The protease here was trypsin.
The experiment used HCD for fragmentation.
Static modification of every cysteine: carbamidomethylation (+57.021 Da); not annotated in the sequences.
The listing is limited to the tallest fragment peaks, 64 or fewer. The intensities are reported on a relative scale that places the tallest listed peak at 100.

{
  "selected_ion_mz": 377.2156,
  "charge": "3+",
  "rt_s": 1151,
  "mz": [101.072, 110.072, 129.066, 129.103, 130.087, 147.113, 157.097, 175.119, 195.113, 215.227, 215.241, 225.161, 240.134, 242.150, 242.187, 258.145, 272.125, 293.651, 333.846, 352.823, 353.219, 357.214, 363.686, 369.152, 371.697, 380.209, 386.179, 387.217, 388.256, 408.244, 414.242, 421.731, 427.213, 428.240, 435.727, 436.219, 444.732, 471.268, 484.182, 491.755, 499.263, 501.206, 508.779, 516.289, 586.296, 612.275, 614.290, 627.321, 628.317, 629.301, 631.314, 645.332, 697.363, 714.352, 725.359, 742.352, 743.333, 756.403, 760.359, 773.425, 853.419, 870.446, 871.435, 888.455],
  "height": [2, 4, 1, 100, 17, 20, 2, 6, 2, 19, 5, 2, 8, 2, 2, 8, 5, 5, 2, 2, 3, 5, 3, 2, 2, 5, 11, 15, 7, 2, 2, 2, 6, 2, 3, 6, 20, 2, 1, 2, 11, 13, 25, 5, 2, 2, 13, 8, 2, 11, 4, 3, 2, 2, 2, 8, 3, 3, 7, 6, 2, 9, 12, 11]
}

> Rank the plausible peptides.
LKDNRDLQK
How sure: 0.99
Other possibilities: none found

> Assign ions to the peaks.
147.11 [y1], 388.26 [y3], 773.43 [y6], 387.22 [y6(2+)], 888.46 [y7], 444.73 [y7(2+)], 508.78 [y8(2+)], 242.19 [b2], 357.21 [b3], 371.70 [b6(2+)], 428.24 [b7(2+)], 129.10 [y1-18], 130.09 [y1-17], 258.15 [y2-17], 756.40 [y6-17], 870.45 [y7-18], 871.44 [y7-17], 435.73 [y7-18(2+)], 436.22 [y7-17(2+)], 225.16 [b2-17], 725.36 [b6-17], 386.18 [internal-DNR], 499.26 [internal-NRDL], 501.21 [internal-DNRD], 101.07 [imm Q]